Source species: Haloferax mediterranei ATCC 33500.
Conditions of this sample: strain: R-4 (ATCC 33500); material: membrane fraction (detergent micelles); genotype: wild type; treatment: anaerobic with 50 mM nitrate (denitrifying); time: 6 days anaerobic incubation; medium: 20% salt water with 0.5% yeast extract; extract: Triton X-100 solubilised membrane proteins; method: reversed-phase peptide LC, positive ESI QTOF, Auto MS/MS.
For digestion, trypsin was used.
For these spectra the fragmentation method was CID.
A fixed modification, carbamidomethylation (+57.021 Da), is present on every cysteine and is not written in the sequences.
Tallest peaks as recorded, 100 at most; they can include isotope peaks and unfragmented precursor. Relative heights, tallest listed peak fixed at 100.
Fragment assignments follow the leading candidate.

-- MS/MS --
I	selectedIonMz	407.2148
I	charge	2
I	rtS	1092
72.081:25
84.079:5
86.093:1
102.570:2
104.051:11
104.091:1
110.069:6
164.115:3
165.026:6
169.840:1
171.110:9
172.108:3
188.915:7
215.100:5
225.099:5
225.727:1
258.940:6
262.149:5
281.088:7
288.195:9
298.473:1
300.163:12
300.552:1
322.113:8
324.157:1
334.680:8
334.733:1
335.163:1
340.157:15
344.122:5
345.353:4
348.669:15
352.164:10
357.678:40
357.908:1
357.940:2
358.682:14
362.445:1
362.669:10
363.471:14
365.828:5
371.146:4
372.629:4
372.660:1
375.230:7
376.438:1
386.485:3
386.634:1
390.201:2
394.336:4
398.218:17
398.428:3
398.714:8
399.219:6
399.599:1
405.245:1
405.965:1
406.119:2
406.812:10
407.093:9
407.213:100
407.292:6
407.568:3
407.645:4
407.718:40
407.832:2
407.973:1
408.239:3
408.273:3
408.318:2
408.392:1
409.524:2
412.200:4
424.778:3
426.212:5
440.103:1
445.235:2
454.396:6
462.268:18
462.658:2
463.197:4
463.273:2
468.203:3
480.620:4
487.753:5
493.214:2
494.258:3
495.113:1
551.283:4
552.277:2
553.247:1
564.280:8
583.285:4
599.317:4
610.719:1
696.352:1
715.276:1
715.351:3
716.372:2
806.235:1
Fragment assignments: 262.15 is y2 +SR, 375.23 is y3 +L, 462.27 is y4 +S, 599.32 is y5 +H, 300.16 is y5^2+, 357.68 is y6^2+ +D, 215.10 is b2 +VD, 352.16 is b3 +H, 552.28 is b5 +SL, 445.24 is y4-NH3, 696.35 is y6-H2O, 348.67 is y6-H2O^2+, 407.21 is precursor^2+, 72.08 is immonium V, 86.09 is immonium L/I, 110.07 is immonium H, 463.27 is y4 iso1
First choice: VDHSLSR
Estimated confidence: 0.90
Not ruled out: nothing close
Calculated monoisotopic mass: 812.4141 Da
Error: +1.2 ppm
Cleavages seen: 5 of 6
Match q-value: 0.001
Protein: Copper-containing nitrite reductase (aniA, I3R6L2)
Protein's organism: Haloferax mediterranei
Precursor neutral mass: 812.415 Da
Order not fixed by the main ion series: S6-R7